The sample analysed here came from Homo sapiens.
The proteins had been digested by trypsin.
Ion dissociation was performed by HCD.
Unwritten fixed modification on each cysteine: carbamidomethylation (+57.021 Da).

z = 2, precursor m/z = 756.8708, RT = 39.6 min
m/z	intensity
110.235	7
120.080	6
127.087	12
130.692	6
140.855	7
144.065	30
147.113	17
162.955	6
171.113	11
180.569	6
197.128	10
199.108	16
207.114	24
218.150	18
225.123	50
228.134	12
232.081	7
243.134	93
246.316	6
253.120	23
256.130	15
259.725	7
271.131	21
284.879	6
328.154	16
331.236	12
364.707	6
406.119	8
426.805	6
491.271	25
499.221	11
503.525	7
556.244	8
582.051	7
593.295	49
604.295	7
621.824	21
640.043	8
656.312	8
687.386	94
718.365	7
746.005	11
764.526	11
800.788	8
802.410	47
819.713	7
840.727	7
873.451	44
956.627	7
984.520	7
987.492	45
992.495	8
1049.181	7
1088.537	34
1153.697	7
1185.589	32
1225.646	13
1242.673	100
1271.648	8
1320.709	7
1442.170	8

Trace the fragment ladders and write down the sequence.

The precursor is at m/z 756.8708, its charge is 2+, and its neutral mass is 1511.727 Da.

With water plus a proton (19.018) as the starting point, the y ladder from the C-terminus reads:
y1 147.113: +128.095 = K
y2 218.150: +71.037 = A
y3 331.236: +113.086 = L/I
y4 491.271: +160.035 = C(+57.02)
y6 687.386: +196.115 = possibly P + V (order not shown)
y7 802.410: +115.024 = D
y8 873.451: +71.041 = A
y9 987.492: +114.041 = N
y10 1088.537: +101.045 = T
y11 1185.589: +97.052 = P
From the last y ion to the intact peptide (MH+): 327.15 = a gap, not read here

b ladder as read from the N-terminus, with a proton (1.007) as the base:
b 271.131: +270.124 = a gap, not read here
b 328.154: +57.023 = G

Together the steps give (270.124 Da)GPTNAD(196.115 Da)CLAK, with each open stretch written as its mass. L is written for L/I.

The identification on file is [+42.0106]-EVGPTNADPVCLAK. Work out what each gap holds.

[+42.0106]-EV weighs 270.122, for the gap of 270.124.
PV weighs 196.121, for the gap of 196.115.
Peptide mass: 1511.729 Da (calculated).

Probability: 0.99
Peak assignments: 147.11 y1, 218.15 y2, 331.24 y3, 491.27 y4, 687.39 y6, 802.41 y7, 873.45 y8, 987.49 y9, 1088.54 y10, 1185.59 y11, 593.30 y11²⁺, 271.13 b2, 328.15 b3, 253.12 b2-H2O, 144.07 a1, 243.13 a2, 171.11 internal PT-CO, 197.13 internal PV, 199.11 internal PT, 256.13 internal GPT